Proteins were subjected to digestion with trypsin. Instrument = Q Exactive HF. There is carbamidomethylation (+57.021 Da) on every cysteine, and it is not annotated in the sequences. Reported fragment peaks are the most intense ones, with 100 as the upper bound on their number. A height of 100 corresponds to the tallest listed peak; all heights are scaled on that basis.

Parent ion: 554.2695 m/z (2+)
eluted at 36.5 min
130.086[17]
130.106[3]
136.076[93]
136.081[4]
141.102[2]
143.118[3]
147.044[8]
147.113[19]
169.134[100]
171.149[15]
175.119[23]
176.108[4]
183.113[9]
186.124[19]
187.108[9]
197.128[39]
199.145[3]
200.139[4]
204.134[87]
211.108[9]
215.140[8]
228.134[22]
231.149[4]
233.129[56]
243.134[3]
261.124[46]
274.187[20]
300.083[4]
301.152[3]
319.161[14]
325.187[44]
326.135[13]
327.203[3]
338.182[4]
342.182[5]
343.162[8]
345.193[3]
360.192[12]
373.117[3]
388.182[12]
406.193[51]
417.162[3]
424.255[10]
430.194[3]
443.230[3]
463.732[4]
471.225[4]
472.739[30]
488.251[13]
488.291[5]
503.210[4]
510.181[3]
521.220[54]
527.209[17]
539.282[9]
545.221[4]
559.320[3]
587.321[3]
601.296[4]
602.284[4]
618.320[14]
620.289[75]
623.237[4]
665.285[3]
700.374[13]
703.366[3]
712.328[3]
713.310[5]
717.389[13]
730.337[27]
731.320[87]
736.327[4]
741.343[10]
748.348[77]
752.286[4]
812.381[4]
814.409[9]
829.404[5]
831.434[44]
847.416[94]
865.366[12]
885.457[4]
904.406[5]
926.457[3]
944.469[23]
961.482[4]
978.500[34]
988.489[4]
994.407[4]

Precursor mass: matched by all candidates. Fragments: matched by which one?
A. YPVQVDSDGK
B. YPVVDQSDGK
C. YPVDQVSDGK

A - YPVQVDSDGK. Matched b and y ions: 15 for A, 11 for B and 11 for C.

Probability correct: 0.99
Peak assignments: y1 = 147.113 | y2 = 204.134 | y3 = 319.161 | y4 = 406.193 | y5 = 521.220 | y6 = 620.289 | y7 = 748.348 | y8 = 847.416 | y9 = 944.469 | y9++ = 472.739 | b2 = 261.124 | b3 = 360.192 | b4 = 488.251 | b5 = 587.321 | b8 = 904.406 | y1-NH3 = 130.086 | y2-H2O = 186.124 | y2-NH3 = 187.108 | y3-H2O = 301.152 | y4-H2O = 388.182 | y5-H2O = 503.210 | y6-H2O = 602.284 | y7-H2O = 730.337 | y7-NH3 = 731.320 | y8-H2O = 829.404 | y9-H2O = 926.457 | y9-H2O++ = 463.732 | b3-H2O = 342.182 | b4-NH3 = 471.225 | a2 = 233.129 | a5 = 559.320 | int. PV-CO = 169.134 | int. PV = 197.128 | int. VQ-CO = 200.139 | int. VQ = 228.134 | int. PVQ = 325.187 | int. VQV = 327.203 | int. QVD = 343.162 | int. VDSD = 417.162 | int. PVQV = 424.255 | int. QVDS = 430.194 | int. PVQVD = 539.282 | Y immonium = 136.076
Further peaks fit a co-eluting peptide: KFNVNTEVR, 2+, precursor 553.80. Ions: y1 = 175.119 | y2 = 274.187 | y5 = 618.320 | y6 = 717.389 | y7 = 831.434 | y8 = 978.500